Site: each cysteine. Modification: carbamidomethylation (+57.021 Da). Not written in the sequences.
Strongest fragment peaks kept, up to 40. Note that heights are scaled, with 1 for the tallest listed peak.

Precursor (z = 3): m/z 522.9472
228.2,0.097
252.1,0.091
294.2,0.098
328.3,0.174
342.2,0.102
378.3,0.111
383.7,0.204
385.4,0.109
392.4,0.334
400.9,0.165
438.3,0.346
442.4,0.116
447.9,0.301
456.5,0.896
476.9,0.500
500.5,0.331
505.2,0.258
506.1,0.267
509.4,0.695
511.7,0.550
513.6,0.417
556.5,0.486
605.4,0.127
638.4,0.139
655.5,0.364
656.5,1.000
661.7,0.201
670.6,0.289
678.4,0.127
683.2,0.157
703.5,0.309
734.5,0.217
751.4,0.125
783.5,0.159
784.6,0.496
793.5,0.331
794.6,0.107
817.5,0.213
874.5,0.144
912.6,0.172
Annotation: b2 (228.2); b6++ (328.3); b7++ (392.4); y4 (438.3); b8++ or b4 (456.5); y5 (509.4); y10++ (556.5); y6-H2O or b6-NH3 (638.4); b6 (655.5); y6 (656.5); y12++ (670.6); y13++ (734.5); b7 (783.5); y7 (784.6); y8 (912.6)
Peptide matches:
  VKDLAQQQFAGYAK	confident
PTMs: none
Chemical formula: C71H111N19O21
Mass error: -0.3 ppm
Backbone bonds with an ion: 8 of 13
Observed mass: 1565.820 Da

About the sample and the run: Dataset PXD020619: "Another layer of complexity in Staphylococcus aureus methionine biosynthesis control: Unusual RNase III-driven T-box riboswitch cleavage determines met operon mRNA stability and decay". The sample was sourced from Staphylococcus aureus subsp. aureus str. Newman. The sample was digested using trypsin. MS2 resolution: low (0.5 m/z tolerance).